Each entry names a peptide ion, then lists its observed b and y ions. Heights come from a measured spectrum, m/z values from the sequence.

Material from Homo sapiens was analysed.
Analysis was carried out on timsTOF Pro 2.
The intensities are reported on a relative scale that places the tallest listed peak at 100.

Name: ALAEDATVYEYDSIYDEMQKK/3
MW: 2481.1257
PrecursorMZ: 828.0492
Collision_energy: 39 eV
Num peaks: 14
385.208 47 b4
403.266 70 y3
663.349 55 y5
774.848 94 y12++
778.376 68 y6
856.380 80 y13++
941.440 10 y7
956.438 41 y15++
991.956 69 y16++
1049.470 22 y17++
1054.524 23 y8
1113.991 59 y18++
1149.510 100 y19++
1419.646 25 y11

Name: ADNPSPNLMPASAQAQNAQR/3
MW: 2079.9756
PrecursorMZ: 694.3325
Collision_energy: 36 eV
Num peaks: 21
301.114 73 b3
303.178 11 y2
485.199 45 b5
488.258 23 y4
522.763 40 y10++
571.289 100 y11++
582.252 18 b6
616.316 53 y5
636.809 35 y12++
687.353 47 y6
696.295 15 b7
809.379 32 b8
815.412 47 y7
842.415 15 y16++
886.449 30 y8
890.942 33 y17++
940.419 15 b9
973.481 46 y9
1044.518 15 y10
1108.509 13 b11
1141.571 41 y11

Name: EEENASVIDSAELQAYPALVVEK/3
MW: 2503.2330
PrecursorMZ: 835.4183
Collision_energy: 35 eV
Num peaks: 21
259.092 56 b2
375.224 67 y3
378.237 61 y7++
459.768 89 y8++
559.316 100 y10++
573.215 51 b5
587.376 50 y5
615.858 90 y11++
658.413 40 y6
680.380 94 y12++
755.466 95 y7
759.316 40 b7
872.400 41 b8
918.529 87 y8
966.520 75 y18++
987.427 37 b9
989.567 26 y9
1117.625 29 y10
1145.496 33 b11
1230.709 57 y11
1274.538 10 b12

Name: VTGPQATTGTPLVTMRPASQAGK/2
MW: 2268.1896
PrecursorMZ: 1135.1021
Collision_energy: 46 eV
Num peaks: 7
554.293 74 b6
655.341 99 b7
658.352 100 y7
914.458 89 b10
1046.541 41 y10
1223.663 43 b13
1355.746 39 y13

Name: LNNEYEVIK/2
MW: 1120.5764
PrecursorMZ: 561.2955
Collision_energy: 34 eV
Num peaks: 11
228.134 58 b2
260.197 77 y2
359.265 51 y3
471.220 35 b4
488.308 40 y4
651.371 34 y5
763.326 59 b6
780.414 59 y6
862.394 52 b7
894.457 100 y7
1008.500 56 y8

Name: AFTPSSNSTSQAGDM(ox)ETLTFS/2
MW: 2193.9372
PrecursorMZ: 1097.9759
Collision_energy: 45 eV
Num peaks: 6
320.160 93 b3
354.166 100 y3
705.320 88 b7
980.432 83 b10
1087.461 39 y10
1108.491 24 b11

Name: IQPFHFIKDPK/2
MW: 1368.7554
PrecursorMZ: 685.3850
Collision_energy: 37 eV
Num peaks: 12
242.150 100 b2
244.166 88 y2
487.287 38 y4
600.372 48 y5
623.330 45 b5
747.440 54 y6
770.398 49 b6
883.482 46 b7
884.499 45 y7
1031.567 57 y8
1126.604 45 b9
1128.620 35 y9

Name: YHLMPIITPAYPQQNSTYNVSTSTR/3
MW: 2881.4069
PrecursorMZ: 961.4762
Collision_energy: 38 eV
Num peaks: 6
551.278 45 y5
791.876 48 y14++
873.408 100 y15++
1007.977 58 y18++
1137.613 26 b10
1300.676 50 b11